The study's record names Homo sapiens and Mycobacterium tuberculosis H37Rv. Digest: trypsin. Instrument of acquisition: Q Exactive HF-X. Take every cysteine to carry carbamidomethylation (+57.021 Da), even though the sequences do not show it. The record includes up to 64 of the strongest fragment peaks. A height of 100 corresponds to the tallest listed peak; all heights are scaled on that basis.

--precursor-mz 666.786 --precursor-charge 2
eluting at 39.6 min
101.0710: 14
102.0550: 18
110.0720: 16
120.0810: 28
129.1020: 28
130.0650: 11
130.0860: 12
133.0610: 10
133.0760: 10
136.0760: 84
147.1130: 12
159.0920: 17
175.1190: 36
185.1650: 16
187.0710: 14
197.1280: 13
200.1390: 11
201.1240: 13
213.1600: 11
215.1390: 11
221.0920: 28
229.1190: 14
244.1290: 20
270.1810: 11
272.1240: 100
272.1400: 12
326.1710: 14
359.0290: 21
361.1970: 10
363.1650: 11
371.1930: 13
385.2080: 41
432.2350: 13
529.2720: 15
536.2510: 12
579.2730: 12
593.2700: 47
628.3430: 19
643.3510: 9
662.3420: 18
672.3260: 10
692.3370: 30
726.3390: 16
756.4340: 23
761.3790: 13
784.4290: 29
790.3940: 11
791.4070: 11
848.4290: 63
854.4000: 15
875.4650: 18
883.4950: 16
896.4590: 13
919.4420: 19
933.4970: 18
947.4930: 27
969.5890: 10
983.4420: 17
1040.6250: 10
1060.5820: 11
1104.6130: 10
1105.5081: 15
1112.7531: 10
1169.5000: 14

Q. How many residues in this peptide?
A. Residues: 10.

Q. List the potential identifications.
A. YGEEQFM(ox)AWR
ID confidence: 99%

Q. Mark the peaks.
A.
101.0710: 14 immonium Q
102.0550: 18 immonium E
110.0720: 16 ?
120.0810: 28 immonium F
129.1020: 28 ?
130.0650: 11 ?
130.0860: 12 ?
133.0610: 10 ?
133.0760: 10 ?
136.0760: 84 immonium Y
147.1130: 12 ?
159.0920: 17 immonium W
175.1190: 36 y1
185.1650: 16 ?
187.0710: 14 ?
197.1280: 13 ?
200.1390: 11 ?
201.1240: 13 ?
213.1600: 11 ?
215.1390: 11 ?
221.0920: 28 b2
229.1190: 14 ?
244.1290: 20 ?
270.1810: 11 ?
272.1240: 100 ?
272.1400: 12 ?
326.1710: 14 ?
359.0290: 21 ?
361.1970: 10 y2
363.1650: 11 ?
371.1930: 13 ?
385.2080: 41 ?
432.2350: 13 y3
529.2720: 15 ?
536.2510: 12 ?
579.2730: 12 y4
593.2700: 47 ?
628.3430: 19 ?
643.3510: 9 ?
662.3420: 18 y5-CH4SO
672.3260: 10 ?
692.3370: 30 ?
726.3390: 16 y5
756.4340: 23 ?
761.3790: 13 ?
784.4290: 29 ?
790.3940: 11 y6-CH4SO
791.4070: 11 ?
848.4290: 63 ?
854.4000: 15 y6
875.4650: 18 ?
883.4950: 16 ?
896.4590: 13 ?
919.4420: 19 y7-CH4SO
933.4970: 18 ?
947.4930: 27 ?
969.5890: 10 ?
983.4420: 17 y7
1040.6250: 10 ?
1060.5820: 11 ?
1104.6130: 10 ?
1105.5081: 15 y9-CH4SO
1112.7531: 10 ?
1169.5000: 14 y9